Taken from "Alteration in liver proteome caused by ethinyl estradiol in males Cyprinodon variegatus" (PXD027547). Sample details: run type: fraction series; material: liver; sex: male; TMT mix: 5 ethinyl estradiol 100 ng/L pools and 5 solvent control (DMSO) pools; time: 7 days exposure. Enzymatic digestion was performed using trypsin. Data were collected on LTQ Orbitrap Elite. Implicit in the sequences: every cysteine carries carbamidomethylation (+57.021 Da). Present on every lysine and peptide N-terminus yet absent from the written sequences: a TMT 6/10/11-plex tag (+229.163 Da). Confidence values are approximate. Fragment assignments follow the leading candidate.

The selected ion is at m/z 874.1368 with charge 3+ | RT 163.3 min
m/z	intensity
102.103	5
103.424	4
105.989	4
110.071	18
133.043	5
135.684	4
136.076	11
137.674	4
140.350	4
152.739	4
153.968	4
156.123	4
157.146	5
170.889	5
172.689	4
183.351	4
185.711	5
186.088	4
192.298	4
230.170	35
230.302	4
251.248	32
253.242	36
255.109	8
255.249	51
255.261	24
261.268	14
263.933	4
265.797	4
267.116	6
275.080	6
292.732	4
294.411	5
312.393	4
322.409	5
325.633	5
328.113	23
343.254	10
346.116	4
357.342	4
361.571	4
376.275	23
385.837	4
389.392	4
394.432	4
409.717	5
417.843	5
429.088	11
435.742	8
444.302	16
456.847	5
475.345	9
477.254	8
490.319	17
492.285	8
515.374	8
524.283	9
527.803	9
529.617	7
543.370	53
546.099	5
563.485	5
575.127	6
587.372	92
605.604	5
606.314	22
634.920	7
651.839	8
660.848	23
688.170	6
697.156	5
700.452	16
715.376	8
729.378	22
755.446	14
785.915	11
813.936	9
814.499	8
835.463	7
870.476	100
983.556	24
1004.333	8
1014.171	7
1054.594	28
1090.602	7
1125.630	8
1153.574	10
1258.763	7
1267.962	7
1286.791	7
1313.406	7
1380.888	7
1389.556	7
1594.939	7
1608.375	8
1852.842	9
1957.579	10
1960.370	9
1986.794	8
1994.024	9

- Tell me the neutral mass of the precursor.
  Applying (m/z − 1.00728) × 3 yields 2619.389 Da.

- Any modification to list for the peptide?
  No reportable modification.

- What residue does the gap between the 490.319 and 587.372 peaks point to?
  Observed 97.053, residue mass 97.053, matched to proline (P).

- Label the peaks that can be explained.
  376.275 y1 +K | 490.319 y2 +N | 587.372 y3 +P | 700.452 y4 +L | 814.499 y5 +N | 343.254 b1 +L | 444.302 b2 +T | 543.370 b3 +V | 755.446 b5 +PD | 870.476 b6 +D | 983.556 b7 +I | 1054.594 b8 +A | 1125.630 b9 +A | 515.374 a3 | 328.113 int(PDD) | 346.116 int(ANC) | 133.043 imm. C(cam) | 136.076 imm. Y | 230.170 whole tag

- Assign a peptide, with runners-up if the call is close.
  LTVPDDIAANCIYMNLPNK, probability 0.99

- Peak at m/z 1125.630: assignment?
  The peak at m/z 1125.630 is the ion b9, which here means the first 9 residues (LTVPDDIAA), charge 1+.

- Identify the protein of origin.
  Dimethylarginine dimethylaminohydrolase 1 (A0A3Q2DQJ3), residues 209 to 227.

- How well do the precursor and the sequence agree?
  Calculated m/z: 874.1342; error: +3.0 ppm.